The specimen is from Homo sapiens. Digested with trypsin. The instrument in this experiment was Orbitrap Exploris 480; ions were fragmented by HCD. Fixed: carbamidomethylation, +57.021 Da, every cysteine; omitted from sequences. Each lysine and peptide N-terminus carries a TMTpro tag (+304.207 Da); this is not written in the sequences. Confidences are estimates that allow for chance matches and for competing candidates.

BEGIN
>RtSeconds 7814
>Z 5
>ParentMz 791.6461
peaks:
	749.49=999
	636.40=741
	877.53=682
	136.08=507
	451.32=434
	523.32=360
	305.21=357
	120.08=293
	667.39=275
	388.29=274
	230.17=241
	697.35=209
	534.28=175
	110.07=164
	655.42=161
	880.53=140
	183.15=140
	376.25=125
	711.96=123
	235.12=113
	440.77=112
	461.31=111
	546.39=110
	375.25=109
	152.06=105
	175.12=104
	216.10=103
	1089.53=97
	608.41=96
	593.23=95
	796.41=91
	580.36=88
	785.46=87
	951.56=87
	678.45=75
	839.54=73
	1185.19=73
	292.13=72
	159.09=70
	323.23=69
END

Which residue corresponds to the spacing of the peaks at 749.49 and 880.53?
Spacing 131.04 -> methionine (M), residue mass 131.04.

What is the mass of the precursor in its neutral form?
Neutral mass = 5 × (m/z − 1.00728) = 3953.194 Da.

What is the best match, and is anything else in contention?
AFLLMASQYQQPHENDVAALLKPISEK [0.99]

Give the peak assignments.
749.49 b4 | 636.40 b3 | 877.53 y5 | 136.08 immonium Y | 451.32 y1 | 523.32 b2 | 305.21 whole tag | 120.08 immonium F | 667.39 y3 | 110.07 immonium H | 655.42 y6(2+) | 880.53 b5 | 376.25 b1 | 711.96 y7(2+) | 235.12 int(PH) | 546.39 int(LK) | 216.10 int(SQ) | 1089.53 b16(2+) | 608.41 a3 | 593.23 int(PHEND) | 580.36 y2 | 951.56 b6 | 839.54 y10(2+) | 1185.19 y16(2+) | 292.13 int(QY)

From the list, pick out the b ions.
b1, b2, b3, b4, b5, b6 and b16.

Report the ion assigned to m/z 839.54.
m/z 839.54 corresponds to y10(2+), i.e. the last 10 residues (AALLKPISEK), charge 2+.

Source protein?
Adenylyl cyclase-associated protein 2 (CAP2, P40123), residues 87 to 113.